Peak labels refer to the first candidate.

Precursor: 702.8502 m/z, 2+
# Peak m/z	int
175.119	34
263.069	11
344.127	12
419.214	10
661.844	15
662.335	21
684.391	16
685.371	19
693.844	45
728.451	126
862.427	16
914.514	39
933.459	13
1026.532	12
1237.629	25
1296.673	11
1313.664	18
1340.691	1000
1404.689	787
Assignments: y1 = 175.12 | y6 = 728.45 | y8 = 914.51 | b2 = 263.07 | y9-NH3 = 1026.53 | b3-H2O = 344.13 | precursor-H2O++ = 693.84 | precursor = 1404.69
Possible peptides:
  [Formyl]-M[Oxidation]SVEADINGLRR [very weak]
  M[Oxidation]S[Formyl]VEADINGLRR [very weak]
Neutral mass: 1403.686 Da

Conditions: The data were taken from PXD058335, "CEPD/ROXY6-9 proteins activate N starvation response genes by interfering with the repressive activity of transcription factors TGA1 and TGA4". The sample was sourced from Arabidopsis thaliana. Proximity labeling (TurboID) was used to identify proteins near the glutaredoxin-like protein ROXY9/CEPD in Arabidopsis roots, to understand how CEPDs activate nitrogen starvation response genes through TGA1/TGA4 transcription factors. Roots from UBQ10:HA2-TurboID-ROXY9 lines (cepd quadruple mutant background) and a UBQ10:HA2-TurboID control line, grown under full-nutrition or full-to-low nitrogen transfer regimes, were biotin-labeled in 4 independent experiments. Sample conditions: strain: Col-0; material: root; treatment: biotin 150 µM, 1 h; extract: streptavidin pull-down of biotinylated proteins. The protease here was trypsin. The instrument was Q Exactive HF. Processing: isotope clusters collapsed and converted to charge 1; other peaks left as measured.